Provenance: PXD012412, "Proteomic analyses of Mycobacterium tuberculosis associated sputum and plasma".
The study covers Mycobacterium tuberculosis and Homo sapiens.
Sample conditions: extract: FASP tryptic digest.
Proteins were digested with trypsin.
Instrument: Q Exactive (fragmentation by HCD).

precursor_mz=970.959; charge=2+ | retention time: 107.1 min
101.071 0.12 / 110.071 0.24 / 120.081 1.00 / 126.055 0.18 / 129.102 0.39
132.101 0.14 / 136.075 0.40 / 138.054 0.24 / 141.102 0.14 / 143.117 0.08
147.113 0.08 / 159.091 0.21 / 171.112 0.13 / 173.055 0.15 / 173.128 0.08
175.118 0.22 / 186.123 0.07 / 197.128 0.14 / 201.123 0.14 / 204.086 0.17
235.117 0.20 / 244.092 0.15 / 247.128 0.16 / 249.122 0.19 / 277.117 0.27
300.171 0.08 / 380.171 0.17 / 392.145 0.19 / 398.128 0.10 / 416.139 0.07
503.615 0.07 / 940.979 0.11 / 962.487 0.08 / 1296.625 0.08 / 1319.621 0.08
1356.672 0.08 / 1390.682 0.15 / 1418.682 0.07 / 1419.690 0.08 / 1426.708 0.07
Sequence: DGAGDVAFIRESTVFEDL (0.90)
Chemical formula: C85H129N21O31
Cleavages seen: 8 of 17
Protein match: Lactotransferrin (LTF, P02788)
Location: 220-237
Organism: Homo sapiens
Fragment assignments: 132.101 (y1), 247.128 (y2), 1426.708 (y12), 173.055 (b2), 244.092 (b3), 416.139 (b5), 1319.621 (b13), 1418.682 (b14), 398.128 (b5-H2O), 1390.682 (a14), 392.145 (int(FED)), 120.081 (imm(F)), 1419.690 (b14 13C)